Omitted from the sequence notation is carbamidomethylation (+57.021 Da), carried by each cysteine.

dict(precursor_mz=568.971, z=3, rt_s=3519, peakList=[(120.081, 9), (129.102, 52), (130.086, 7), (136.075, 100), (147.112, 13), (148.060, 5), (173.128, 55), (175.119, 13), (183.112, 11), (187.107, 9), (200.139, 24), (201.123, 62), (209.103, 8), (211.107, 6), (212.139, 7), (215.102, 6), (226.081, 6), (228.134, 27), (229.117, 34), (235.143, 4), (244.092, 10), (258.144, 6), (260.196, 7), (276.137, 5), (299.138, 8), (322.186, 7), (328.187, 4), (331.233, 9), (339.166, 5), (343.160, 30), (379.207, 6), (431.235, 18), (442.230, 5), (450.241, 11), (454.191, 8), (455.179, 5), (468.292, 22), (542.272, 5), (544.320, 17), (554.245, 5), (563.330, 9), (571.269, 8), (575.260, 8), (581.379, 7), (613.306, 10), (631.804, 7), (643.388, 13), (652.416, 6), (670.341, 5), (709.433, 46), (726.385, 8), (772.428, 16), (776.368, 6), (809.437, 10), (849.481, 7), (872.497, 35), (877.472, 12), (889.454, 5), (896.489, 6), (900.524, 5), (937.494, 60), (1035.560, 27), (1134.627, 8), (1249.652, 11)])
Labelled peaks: 147.112 [y(1)], 260.196 [y(2)], 331.233 [y(3)], 468.292 [y(4)], 581.379 [y(5)], 652.416 [y(6)], 709.433 [y(7)], 872.497 [y(8)], 1035.560 [y(9)], 1134.627 [y(10)], 1249.652 [y(11)], 229.117 [b(2)], 343.160 [b(3)], 571.269 [b(5)], 670.341 [b(6)], 129.102 [y(1)-H2O], 130.086 [y(1)-NH3], 211.107 [b(2)-H2O], 554.245 [b(5)-NH3], 201.123 [a(2)], 187.107 [int DV-CO], 200.139 [int NL-CO], 209.103 [int HA], 215.102 [int DV], 226.081 [int EN-H2O], 228.134 [int NL], 244.092 [int EN], 322.186 [int AIH], 328.187 [int LDV], 379.207 [int GAIH], 442.230 [int NLDV], 136.075 [Imm-Y]
Proposed sequence: VENLDVYYGAIHALK 0.99
Mods: none
Molecular formula: C79H121N19O23
Matched intensity: 62%
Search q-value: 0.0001
Order not fixed by the main ion series: V1-E2

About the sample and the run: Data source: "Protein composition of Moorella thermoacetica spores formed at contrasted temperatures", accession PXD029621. Organism of origin: Moorella thermoacetica ATCC 39073. The study asks how sporulation temperature affects the structure and protein composition of Moorella thermoacetica spores. Spores were produced at the optimal (55 °C) or low-limit (45 °C) temperature, and total spore protein extracts were compared by label-free shotgun proteomics on three biological replicates per temperature. The sample: strain: ATCC 39073; material: spores; treatment: sporulation at 55 °C; medium: meat liver agar; extract: total spore protein extract. Proteolysis was carried out with trypsin. Data were collected with HCD fragmentation on Exactive Plus.